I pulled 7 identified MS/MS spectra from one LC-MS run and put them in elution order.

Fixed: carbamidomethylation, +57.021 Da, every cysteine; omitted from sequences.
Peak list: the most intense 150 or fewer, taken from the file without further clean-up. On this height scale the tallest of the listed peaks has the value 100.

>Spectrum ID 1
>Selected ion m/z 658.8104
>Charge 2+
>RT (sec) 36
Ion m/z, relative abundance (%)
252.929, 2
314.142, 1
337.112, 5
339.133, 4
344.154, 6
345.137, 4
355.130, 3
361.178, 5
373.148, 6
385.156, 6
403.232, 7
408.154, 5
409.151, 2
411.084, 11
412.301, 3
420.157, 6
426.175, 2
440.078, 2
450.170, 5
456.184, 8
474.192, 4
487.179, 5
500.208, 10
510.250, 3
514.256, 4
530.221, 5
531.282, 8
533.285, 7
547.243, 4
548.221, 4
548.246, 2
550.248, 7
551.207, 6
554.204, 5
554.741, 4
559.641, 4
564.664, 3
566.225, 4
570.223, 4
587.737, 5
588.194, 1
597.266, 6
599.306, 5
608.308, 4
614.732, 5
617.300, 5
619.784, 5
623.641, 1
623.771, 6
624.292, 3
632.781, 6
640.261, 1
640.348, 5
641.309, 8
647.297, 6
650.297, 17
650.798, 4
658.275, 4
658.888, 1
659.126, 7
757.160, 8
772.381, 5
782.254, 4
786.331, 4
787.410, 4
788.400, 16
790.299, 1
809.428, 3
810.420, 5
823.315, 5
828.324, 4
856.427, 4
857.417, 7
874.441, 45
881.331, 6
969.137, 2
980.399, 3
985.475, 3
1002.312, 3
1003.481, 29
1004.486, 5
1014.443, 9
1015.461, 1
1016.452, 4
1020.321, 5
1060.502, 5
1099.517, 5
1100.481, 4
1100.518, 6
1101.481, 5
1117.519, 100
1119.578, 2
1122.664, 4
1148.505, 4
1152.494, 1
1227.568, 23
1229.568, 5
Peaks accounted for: 314.142 -> b4, 344.154 -> SQQ internal, 514.256 -> y4-NH3, 530.221 -> b6, 531.282 -> y4, 640.261 -> b7-H2O, 650.297 -> parent-NH3++, 650.798 -> parent-NH3++ 13C, 786.331 -> b8, 787.410 -> y6, 856.427 -> y7-H2O, 857.417 -> y7-NH3, 874.441 -> y7, 985.475 -> y8-H2O, 1003.481 -> y8, 1004.486 -> y8 13C, 1014.443 -> b10, 1060.502 -> y9, 1099.517 -> y10-H2O, 1100.481 -> y10-NH3, 1100.518 -> y10-H2O 13C, 1101.481 -> y10-NH3 13C, 1117.519 -> y10, 1227.568 -> y11-H2O
Match: AQGGESQQEVQR
Posterior probability: 99%
Other candidates: n/a
Formula: C51H85N19O22 | Calculated monoisotopic mass: 1315.6117 Da | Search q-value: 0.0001 | Protein's organism: Bos taurus

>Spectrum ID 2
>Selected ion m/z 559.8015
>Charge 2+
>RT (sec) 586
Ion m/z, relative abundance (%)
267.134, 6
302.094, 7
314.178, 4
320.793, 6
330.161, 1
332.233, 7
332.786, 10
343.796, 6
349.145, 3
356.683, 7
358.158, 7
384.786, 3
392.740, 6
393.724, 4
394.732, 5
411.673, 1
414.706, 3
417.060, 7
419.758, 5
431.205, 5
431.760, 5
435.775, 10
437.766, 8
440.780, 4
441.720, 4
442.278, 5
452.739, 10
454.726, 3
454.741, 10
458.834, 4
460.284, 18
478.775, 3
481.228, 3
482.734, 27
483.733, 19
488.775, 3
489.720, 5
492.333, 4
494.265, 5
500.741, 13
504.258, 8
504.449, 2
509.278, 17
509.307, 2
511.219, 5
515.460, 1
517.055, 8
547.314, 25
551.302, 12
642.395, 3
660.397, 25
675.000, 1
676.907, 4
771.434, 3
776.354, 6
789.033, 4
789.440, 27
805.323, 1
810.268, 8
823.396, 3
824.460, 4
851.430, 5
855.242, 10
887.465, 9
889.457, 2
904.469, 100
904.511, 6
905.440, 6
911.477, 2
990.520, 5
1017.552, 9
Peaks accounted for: 314.178 -> QGK internal, 330.161 -> b3, 332.233 -> y3, 358.158 -> LDE internal, 452.739 -> y8++, 460.284 -> y4, 509.278 -> y9++, 547.314 -> y5, 642.395 -> y6-H2O, 660.397 -> y6, 771.434 -> y7-H2O, 789.440 -> y7, 904.469 -> y8, 1017.552 -> y9
Match: TLDELSQGKK
Posterior probability: 99%
Other candidates: n/a
Formula: C47H83N13O18 | Calculated monoisotopic mass: 1117.5979 Da | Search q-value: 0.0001 | Protein's organism: Bos taurus

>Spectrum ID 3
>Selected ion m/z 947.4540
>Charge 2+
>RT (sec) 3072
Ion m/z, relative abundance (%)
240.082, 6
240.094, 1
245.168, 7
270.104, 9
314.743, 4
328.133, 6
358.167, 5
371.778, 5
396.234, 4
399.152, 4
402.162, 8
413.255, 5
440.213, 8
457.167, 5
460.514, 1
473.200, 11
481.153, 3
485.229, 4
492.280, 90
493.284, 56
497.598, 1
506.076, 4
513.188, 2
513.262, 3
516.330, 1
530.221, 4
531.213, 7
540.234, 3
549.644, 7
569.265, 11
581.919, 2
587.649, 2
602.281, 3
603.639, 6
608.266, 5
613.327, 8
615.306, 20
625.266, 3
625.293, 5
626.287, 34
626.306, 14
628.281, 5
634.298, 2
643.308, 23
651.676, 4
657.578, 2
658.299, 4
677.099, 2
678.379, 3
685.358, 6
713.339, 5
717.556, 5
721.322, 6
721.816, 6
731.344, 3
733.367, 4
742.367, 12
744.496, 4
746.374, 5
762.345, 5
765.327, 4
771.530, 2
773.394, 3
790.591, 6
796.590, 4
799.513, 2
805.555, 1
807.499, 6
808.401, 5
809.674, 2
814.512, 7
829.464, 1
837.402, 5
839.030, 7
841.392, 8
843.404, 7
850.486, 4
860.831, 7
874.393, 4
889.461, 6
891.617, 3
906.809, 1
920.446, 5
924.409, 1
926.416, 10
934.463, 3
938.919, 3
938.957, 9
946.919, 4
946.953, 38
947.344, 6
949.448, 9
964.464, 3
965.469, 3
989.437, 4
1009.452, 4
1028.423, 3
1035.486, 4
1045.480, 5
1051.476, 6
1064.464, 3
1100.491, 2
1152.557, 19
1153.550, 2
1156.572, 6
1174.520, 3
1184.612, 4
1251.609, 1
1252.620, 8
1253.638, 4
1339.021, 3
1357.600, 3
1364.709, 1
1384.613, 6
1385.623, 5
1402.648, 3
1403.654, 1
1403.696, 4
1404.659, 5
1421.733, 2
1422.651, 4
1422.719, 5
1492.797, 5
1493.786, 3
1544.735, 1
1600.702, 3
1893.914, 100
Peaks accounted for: 402.162 -> b4, 473.200 -> b5, 492.280 -> y4, 493.284 -> y4 13C, 513.188 -> b6-NH3, 530.221 -> b6, 615.306 -> a7, 625.293 -> b7-H2O, 626.287 -> b7-NH3, 626.306 -> y12++, 643.308 -> b7, 678.379 -> y6, 742.367 -> b8, 843.404 -> b9, 938.957 -> parent-NH3++, 964.464 -> y9, 965.469 -> y9 13C, 1045.480 -> b11, 1152.557 -> y11, 1251.609 -> y12, 1364.709 -> y13, 1384.613 -> b15-H2O, 1385.623 -> b15-H2O 13C, 1402.648 -> b15, 1403.654 -> b15 13C, 1403.696 -> y14-H2O, 1421.733 -> y14, 1893.914 -> parent
Match: GQESAGIVTSDGNSVPTFK
Posterior probability: 99%
Other candidates: n/a
Formula: C80H128N22O31 | Calculated monoisotopic mass: 1892.9116 Da | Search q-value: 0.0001 | Protein's organism: Bos taurus

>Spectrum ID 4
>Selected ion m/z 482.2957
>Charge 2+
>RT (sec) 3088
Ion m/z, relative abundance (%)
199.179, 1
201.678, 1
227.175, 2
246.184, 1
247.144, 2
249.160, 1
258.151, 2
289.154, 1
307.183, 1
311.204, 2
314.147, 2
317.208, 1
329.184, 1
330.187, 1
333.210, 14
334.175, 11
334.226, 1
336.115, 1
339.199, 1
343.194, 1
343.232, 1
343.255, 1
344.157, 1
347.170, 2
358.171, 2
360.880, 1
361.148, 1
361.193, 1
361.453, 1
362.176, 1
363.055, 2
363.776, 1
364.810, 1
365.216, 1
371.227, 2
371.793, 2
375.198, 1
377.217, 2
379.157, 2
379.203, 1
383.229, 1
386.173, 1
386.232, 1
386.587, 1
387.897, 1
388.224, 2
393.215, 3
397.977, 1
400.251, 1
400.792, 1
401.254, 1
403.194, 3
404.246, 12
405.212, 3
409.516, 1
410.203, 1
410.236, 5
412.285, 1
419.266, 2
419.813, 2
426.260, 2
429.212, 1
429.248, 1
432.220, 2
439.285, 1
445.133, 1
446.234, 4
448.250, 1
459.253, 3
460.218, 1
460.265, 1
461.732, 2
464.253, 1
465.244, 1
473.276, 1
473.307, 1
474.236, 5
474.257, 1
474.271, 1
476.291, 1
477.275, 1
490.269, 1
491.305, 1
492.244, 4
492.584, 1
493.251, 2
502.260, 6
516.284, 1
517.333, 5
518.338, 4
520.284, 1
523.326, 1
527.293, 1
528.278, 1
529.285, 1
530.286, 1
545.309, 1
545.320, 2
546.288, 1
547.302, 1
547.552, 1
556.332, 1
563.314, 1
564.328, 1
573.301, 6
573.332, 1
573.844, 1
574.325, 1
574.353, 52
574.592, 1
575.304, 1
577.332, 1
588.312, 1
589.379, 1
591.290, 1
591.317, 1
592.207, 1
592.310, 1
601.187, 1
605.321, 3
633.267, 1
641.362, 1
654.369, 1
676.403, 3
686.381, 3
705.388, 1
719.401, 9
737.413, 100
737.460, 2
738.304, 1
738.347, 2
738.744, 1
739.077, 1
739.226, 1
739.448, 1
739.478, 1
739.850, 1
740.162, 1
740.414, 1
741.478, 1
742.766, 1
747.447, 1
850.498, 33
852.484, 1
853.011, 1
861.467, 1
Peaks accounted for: 199.179 -> a2, 227.175 -> b2, 246.184 -> y2, 333.210 -> y3, 334.175 -> LYG internal, 371.227 -> LASV internal, 386.232 -> y4-H2O, 404.246 -> y4, 405.212 -> YGLA internal, 429.248 -> b4-H2O, 517.333 -> y5, 556.332 -> y6-H2O, 574.353 -> y6, 719.401 -> y7-H2O, 737.413 -> y7, 850.498 -> y8
Match: LLYGLASVK
Posterior probability: 99%
Other candidates: n/a
Formula: C46H78N10O12 | Calculated monoisotopic mass: 962.5801 Da | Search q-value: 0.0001 | Protein's organism: Bos taurus

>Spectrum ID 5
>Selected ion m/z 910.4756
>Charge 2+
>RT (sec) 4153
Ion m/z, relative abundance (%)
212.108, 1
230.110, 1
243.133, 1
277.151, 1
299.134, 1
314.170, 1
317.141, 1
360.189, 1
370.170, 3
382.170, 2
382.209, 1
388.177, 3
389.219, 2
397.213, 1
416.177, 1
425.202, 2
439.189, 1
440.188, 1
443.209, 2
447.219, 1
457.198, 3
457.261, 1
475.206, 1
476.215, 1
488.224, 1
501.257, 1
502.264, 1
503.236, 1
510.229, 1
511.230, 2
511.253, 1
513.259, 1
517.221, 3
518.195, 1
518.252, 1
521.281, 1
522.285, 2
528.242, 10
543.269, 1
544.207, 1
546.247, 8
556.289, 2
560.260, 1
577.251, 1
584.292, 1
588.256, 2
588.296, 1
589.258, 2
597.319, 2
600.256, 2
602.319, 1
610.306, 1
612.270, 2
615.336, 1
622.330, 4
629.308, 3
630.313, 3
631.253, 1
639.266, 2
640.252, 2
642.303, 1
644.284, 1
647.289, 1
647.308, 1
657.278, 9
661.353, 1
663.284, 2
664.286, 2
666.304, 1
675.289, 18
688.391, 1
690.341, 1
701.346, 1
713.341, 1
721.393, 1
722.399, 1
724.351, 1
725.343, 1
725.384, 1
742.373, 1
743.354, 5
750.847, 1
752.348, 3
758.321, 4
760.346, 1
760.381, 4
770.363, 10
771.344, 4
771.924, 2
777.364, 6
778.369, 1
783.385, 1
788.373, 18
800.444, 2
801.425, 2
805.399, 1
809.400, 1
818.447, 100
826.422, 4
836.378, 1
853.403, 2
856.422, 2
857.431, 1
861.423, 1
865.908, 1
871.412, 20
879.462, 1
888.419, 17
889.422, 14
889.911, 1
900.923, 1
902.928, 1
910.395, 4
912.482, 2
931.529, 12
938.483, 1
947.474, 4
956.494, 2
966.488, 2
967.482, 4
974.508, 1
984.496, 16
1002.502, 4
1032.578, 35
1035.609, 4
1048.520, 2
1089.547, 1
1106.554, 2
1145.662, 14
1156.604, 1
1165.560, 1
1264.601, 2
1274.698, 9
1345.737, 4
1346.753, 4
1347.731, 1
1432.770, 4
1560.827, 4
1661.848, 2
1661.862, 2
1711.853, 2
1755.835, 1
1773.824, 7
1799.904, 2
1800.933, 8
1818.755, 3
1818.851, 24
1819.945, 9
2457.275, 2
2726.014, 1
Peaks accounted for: 230.110 -> TQ internal, 243.133 -> EI internal, 299.134 -> TQS-H2O internal, 314.170 -> AEI internal, 317.141 -> TQS internal, 370.170 -> b4-H2O, 388.177 -> b4, 416.177 -> QSAE internal, 447.219 -> a5, 457.198 -> b5-H2O, 457.261 -> y8-H2O++, 475.206 -> b5, 518.252 -> a6, 521.281 -> y4, 528.242 -> b6-H2O, 546.247 -> b6, 622.330 -> y5, 657.278 -> b7-H2O, 675.289 -> b7, 721.393 -> y6, 760.381 -> a8, 770.363 -> b8-H2O, 771.344 -> b8-NH3, 788.373 -> b8, 800.444 -> y7-H2O, 801.425 -> y7-NH3, 818.447 -> y7, 871.412 -> b9-H2O, 931.529 -> y8, 974.508 -> a10, 984.496 -> b10-H2O, 1002.502 -> b10, 1032.578 -> y9, 1145.662 -> y10, 1274.698 -> y11, 1345.737 -> y12, 1432.770 -> y13, 1560.827 -> y14, 1661.862 -> y15, 1819.945 -> parent
Match: SATQSAEITIPVTFQAR
Posterior probability: 99%
Other candidates: n/a
Formula: C79H130N22O27 | Calculated monoisotopic mass: 1818.9476 Da | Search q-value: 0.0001 | Protein's organism: Bos taurus

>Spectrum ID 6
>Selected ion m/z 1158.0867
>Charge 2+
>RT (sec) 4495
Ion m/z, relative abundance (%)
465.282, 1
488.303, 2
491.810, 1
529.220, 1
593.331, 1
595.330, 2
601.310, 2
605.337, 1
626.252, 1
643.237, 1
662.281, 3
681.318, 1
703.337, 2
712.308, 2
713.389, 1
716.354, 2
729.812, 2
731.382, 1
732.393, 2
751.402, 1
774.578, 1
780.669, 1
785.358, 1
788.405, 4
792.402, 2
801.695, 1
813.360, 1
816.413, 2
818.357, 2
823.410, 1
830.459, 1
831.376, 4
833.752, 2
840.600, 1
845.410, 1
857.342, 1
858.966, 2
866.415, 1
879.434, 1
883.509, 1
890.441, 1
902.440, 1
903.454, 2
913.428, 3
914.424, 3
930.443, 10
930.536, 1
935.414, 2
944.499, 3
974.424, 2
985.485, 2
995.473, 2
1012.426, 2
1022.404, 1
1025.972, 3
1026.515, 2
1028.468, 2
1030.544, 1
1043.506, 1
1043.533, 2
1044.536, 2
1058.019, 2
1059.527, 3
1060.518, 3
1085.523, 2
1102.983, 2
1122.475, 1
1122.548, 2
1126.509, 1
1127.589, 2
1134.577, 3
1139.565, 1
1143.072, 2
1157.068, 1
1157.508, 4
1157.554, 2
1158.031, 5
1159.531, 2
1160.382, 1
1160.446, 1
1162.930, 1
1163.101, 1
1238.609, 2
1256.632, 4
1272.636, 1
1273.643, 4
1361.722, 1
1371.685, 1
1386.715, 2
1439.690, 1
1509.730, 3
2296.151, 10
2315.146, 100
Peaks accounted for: 488.303 -> y4, 713.389 -> y6-H2O, 731.382 -> y6, 788.405 -> y7, 813.360 -> b8-H2O, 831.376 -> b8, 902.440 -> a9, 930.443 -> b9, 944.499 -> y9, 1043.533 -> b10, 1044.536 -> b10 13C, 1058.019 -> y20++, 1059.527 -> y10, 1139.565 -> b11-H2O, 1238.609 -> b12-H2O, 1256.632 -> b12, 1272.636 -> y12, 1371.685 -> b13, 1509.730 -> b15-H2O, 2315.146 -> parent
Match: VTTEDDGLVLNVDGVGDQEVIK
Posterior probability: 90%
Other candidates: n/a
Formula: C98H163N25O39 | Calculated monoisotopic mass: 2314.1540 Da | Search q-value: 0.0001 | Protein's organism: Bos taurus

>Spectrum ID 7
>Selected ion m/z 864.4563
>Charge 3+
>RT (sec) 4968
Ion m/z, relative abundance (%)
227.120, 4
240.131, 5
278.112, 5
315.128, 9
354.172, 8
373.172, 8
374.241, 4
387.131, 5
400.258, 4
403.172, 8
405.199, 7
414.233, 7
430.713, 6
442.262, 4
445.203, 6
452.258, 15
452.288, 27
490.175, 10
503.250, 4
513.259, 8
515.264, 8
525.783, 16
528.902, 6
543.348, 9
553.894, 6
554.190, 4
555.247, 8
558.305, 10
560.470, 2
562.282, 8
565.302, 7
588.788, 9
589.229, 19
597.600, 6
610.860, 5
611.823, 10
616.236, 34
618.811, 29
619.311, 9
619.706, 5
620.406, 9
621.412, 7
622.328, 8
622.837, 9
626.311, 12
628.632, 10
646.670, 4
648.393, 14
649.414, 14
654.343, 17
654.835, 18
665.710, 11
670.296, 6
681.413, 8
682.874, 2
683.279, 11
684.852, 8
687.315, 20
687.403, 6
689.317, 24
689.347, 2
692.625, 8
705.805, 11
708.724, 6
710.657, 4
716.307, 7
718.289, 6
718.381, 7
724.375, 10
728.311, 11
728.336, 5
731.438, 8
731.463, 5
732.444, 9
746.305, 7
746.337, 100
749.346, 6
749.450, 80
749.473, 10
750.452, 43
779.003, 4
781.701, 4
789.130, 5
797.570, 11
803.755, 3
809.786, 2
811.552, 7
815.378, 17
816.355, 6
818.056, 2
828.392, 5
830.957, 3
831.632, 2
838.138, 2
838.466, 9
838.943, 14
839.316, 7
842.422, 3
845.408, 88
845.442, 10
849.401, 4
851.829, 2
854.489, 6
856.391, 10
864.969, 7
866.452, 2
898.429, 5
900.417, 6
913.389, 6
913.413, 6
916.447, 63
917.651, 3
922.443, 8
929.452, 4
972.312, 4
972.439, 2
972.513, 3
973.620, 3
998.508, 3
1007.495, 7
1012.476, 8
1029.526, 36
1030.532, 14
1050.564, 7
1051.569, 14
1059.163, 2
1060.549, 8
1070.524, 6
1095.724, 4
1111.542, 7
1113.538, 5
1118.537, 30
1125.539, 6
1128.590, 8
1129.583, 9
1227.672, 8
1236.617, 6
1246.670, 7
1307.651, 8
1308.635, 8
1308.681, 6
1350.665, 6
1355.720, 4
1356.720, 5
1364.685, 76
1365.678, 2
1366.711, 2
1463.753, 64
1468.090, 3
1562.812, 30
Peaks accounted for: 315.128 -> EGAG internal, 452.288 -> b4, 503.250 -> y4, 515.264 -> y10++, 620.406 -> a6, 621.412 -> a6 13C, 648.393 -> b6, 689.317 -> y6, 728.336 -> y7-H2O, 731.438 -> b7-H2O, 746.337 -> y7, 749.450 -> b7, 750.452 -> b7 13C, 828.392 -> y8-NH3, 845.408 -> y8, 898.429 -> y9-H2O, 916.447 -> y9, 1029.526 -> y10, 1030.532 -> y10 13C, 1050.564 -> b10, 1070.524 -> y22++, 1128.590 -> y11, 1227.672 -> y12, 1236.617 -> b12, 1307.651 -> b13, 1355.720 -> y14, 1356.720 -> y14 13C, 1364.685 -> b14, 1365.678 -> b14 13C, 1463.753 -> b15, 1562.812 -> b16
Match: LPQLPVTPGM[Oxidation]EGAGVVIAVGEGVNDR
Posterior probability: 90%
Other candidates: n/a
Formula: C112H187N31O37S | Calculated monoisotopic mass: 2590.3425 Da | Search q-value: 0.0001 | Protein's organism: Bos taurus

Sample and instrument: The sample originates from Bos taurus. Conditions of this sample: strain: Holstein (donor dams); material: pooled embryos; setting: developed in vivo; time: blastocyst. Digestion enzyme: trypsin. The spectra were recorded on timsTOF Pro.